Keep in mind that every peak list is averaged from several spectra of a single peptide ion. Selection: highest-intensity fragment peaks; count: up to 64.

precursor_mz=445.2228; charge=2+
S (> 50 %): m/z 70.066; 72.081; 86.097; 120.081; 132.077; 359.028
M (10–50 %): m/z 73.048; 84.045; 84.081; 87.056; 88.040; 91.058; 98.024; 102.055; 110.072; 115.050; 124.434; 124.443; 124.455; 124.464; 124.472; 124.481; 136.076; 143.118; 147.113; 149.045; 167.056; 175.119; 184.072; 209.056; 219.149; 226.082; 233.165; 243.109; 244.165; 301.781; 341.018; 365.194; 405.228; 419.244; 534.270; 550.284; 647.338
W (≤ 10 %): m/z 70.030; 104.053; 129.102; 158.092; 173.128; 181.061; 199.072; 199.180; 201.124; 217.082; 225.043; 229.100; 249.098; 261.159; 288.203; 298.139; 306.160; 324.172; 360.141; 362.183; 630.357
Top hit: NQPMMIR (very strong, 99%)
Chemical formula: C36H64N12O10S2 | Calculated mass: 888.4310 Da | Share of listed intensity explained: 33% | From protein: Ferric siderophore reductase (fhuF, P39405) | Residues: 80-86 | Species: Escherichia coli | Order taken from the database: N1-Q2
Ion assignments:
ion	m/z
y1 +R	175.119
y2 +I	288.203
y3 +M	419.244
y4 +M	550.284
y5 +P	647.338
y5^2+	324.172
b2 +NQ	243.109
y1-NH3	158.092
b2-NH3	226.082
a1	87.056
internal PMM	360.141
Imm-P	70.066
Imm-Q-NH3	84.045
Imm-L/I	86.097
Imm-M	104.053

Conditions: The sample was obtained from Escherichia coli. Tandem mass spectra were obtained by HCD.